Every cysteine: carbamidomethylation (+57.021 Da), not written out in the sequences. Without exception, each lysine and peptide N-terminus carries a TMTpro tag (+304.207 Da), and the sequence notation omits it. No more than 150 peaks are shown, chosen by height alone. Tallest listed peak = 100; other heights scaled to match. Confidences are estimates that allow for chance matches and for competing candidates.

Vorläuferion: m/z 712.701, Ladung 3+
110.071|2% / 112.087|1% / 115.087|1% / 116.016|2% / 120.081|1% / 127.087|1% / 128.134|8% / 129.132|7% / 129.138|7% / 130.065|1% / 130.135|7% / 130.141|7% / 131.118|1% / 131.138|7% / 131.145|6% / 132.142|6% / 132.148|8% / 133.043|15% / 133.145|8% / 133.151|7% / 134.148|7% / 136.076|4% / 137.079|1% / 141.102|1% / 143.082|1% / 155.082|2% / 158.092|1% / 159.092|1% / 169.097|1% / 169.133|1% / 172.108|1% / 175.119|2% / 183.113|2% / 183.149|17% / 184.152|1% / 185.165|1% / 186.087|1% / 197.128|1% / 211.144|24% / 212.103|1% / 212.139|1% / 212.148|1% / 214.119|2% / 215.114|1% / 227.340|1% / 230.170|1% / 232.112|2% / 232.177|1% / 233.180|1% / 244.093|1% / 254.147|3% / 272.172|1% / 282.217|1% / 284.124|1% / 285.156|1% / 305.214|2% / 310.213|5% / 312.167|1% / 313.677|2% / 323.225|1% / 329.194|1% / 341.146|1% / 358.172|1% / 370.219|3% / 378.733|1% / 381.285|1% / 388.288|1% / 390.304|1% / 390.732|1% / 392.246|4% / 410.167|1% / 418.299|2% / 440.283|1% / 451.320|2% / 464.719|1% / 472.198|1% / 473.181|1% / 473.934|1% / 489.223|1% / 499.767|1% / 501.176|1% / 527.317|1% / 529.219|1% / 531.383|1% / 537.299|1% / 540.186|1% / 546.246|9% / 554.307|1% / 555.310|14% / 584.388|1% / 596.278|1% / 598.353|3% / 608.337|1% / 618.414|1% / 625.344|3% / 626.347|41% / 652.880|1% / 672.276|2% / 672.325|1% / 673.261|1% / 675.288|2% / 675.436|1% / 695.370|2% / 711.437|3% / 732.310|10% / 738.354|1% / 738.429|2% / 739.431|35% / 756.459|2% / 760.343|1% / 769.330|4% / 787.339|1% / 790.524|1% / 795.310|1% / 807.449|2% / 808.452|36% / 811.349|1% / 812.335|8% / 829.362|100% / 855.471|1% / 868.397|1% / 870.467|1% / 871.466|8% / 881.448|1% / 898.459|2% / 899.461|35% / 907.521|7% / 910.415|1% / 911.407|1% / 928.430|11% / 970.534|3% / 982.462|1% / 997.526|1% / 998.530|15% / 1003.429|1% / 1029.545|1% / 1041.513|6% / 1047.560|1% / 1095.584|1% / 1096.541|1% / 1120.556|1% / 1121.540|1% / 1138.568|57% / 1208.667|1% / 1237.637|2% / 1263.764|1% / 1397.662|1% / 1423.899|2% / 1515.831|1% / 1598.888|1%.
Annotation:
175.12 y(1)
272.17 y(2)
329.19 y(3)
489.22 y(4)
546.25 y(5)
675.29 y(6)
732.31 y(7)
829.36 y(8)
928.43 y(9)
464.72 y(9) 2+
1041.51 y(10)
1138.57 y(11)
1237.64 y(12)
1397.66 y(13)
392.25 b(1)
555.31 b(2)
626.35 b(3)
739.43 b(4)
899.46 b(5)
998.53 b(6)
1095.58 b(7)
1208.67 b(8)
158.09 y(1)-NH3
312.17 y(3)-NH3
472.20 y(4)-NH3
529.22 y(5)-NH3
811.35 y(8)-H2O
812.34 y(8)-NH3
910.42 y(9)-H2O
911.41 y(9)-NH3
1120.56 y(11)-H2O
1121.54 y(11)-NH3
537.30 b(2)-H2O
608.34 b(3)-H2O
881.45 b(5)-H2O
527.32 a(2)
598.35 a(3)
711.44 a(4)
871.47 a(5)
970.53 a(6)
127.09 int. PG-CO
155.08 int. PG
169.13 int. VP-CO
183.15 int. PL-CO
197.13 int. VP
211.14 int. PL
244.09 int. GEG
284.12 int. PGE
310.21 int. VPL
341.15 int. PGEG
501.18 int. PGEGC
112.09 R-NH3 immonium
133.04 C(cam) immonium
136.08 Y immonium
305.21 whole tag
128.13 reporter ion
129.13 reporter ion
129.14 reporter ion
130.14 reporter ion
130.14 reporter ion
131.14 reporter ion
131.15 reporter ion
132.14 reporter ion
132.15 reporter ion
133.15 reporter ion
133.15 reporter ion
134.15 reporter ion
137.08 Y immonium M+1
184.15 int. PL-CO M+1
212.15 int. PL M+1
Possible identities:
#1 SYALCVPLVPGEGCGPR (very high, 99%)
PTMs: only the fixed ones | Chemical formula: C87[13C]7H151N23[15N]2O27S2 | Calculated mass: 2135.0828 Da | Explained intensity: 82% | Backbone bonds with an ion: 16 of 16 | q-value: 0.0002 | Protein match: UMP-CMP kinase 2, mitochondrial (Cmpk2, D3ZC63) | Residues: 72-88 | Organism: Rattus norvegicus | Observed mass: 2135.081 Da

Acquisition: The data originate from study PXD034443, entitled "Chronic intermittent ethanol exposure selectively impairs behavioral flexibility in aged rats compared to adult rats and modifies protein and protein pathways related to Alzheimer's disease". The sample derives from Rattus norvegicus. Experimental condition: material: hippocampus; time: aged (70 weeks old at start); tmt mix: ethanol gavage and water gavage rats; fraction: 8. Digestion protease: trypsin. Instrument of acquisition: Q Exactive HF.